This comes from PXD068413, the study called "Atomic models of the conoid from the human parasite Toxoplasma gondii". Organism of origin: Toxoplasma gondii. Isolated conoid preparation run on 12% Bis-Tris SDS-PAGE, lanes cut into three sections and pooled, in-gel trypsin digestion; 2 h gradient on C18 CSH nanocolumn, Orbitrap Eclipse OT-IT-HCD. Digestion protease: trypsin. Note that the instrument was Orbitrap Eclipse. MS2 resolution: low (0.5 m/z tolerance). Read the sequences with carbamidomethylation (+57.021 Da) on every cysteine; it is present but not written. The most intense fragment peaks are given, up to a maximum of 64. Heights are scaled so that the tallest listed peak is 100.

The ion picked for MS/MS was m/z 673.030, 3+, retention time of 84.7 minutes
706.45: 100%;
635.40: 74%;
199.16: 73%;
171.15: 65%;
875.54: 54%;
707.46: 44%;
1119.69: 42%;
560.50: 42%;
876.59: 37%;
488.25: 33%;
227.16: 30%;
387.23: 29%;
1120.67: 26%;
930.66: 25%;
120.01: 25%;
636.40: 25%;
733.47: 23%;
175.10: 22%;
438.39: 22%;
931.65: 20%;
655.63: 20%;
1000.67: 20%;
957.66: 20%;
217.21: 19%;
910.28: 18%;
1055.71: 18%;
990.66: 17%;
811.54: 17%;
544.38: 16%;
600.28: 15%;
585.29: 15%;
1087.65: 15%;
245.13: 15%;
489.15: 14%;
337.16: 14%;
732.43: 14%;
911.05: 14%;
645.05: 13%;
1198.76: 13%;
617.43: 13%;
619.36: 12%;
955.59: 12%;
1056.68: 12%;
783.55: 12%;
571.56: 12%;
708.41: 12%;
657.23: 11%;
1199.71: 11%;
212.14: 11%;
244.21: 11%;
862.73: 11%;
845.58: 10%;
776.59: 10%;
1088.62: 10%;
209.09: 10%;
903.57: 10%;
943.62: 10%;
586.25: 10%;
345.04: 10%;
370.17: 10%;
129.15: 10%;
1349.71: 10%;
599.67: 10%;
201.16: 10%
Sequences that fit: {"VVLDKLDFPNGLAFTPDR": "99%"}
Cleavages seen: 12 of 17
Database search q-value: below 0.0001
Organism: Toxoplasma gondii
Neutral mass: 2016.068 Da
Order not shown by the fragments: L3-L6, P16-D17
Assignments:
  120.01 imm F
  171.15 a2
  175.10 y1
  199.16 b2
  387.23 y3
  488.25 y4
  489.15 y4 M+1
  544.38 y10^2
  571.56 b10^2
  635.40 y5
  636.40 y5 M+1
  706.45 y6
  707.46 y6 M+1
  783.55 b7
  910.28 y16^2
  930.66 b8
  990.66 y9
  1087.65 y10
  1088.62 y10 M+1
  1198.76 b11
  1199.71 b11 M+1
  1349.71 y12